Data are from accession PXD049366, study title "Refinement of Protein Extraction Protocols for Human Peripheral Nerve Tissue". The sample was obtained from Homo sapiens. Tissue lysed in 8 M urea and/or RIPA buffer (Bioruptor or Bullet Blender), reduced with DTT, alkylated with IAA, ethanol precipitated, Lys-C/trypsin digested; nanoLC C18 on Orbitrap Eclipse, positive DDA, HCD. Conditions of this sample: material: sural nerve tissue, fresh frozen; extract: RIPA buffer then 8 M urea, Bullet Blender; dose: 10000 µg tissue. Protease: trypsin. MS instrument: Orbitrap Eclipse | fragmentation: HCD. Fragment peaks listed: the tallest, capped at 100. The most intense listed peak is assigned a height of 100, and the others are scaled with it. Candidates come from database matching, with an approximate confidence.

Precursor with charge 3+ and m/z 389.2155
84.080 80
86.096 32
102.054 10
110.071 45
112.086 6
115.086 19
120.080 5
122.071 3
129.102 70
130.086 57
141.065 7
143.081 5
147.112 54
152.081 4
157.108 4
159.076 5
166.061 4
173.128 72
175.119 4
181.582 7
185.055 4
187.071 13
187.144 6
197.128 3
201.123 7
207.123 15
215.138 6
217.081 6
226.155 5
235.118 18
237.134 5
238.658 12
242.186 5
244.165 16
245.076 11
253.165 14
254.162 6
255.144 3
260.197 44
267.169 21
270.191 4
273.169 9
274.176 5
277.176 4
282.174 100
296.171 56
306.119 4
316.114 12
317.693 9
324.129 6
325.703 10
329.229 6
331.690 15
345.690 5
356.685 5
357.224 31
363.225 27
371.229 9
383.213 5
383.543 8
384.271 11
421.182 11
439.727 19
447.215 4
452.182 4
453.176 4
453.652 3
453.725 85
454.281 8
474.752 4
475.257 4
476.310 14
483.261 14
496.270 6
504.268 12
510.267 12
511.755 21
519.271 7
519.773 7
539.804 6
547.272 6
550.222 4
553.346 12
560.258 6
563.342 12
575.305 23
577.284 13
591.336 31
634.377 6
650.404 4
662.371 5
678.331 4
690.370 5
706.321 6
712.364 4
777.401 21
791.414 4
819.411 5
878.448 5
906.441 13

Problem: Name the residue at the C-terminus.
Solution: K (lysine).

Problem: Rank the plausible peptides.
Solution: SLRPHADELK - near certain

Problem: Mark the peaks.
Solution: b8²⁺ 453.725 | imm K-NH3 84.080 | a2 173.128 | y1-H2O 129.102 | y1-NH3 130.086 | b5²⁺ 296.171 | y1 147.112 | imm H 110.071 | y2 260.197 | imm L/I 86.096 | b5 591.336 | b3 357.224 | y5 575.305 | b7 777.401 | int. PH 235.118 | int. PH-CO 207.123 | b6²⁺ 331.690 | y8²⁺ 483.261 | int. AD 187.071 | b8 906.441 | int. ADE 316.114 | a5 563.342 | y4 504.268 | b9²⁺ 510.267 | int. PHAD 421.182 | int. DE 245.076 | imm E 102.054 | y3-H2O 371.229 | parent-NH3³⁺ 383.543 | b4 454.281 | b2 201.123 | imm R-NH3 112.086 | y9²⁺ 539.804 | int. DE-CO 217.081 | int. RP 254.162 | int. HAD 324.129 | a3 329.229 | a6 634.377 | y2-H2O 242.186 | b6 662.371 | int. AD-CO 159.076 | y6²⁺ 356.685 | a8 878.448 | parent-H2O³⁺ 383.213 | int. PHADE 550.222 | y8-NH3²⁺+i 475.257 | int. LR 270.191 | y6 712.364 | y8-NH3²⁺ 474.752

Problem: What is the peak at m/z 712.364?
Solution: m/z 712.364 is identified as y6, representing the last 6 residues (HADELK), charge 1+.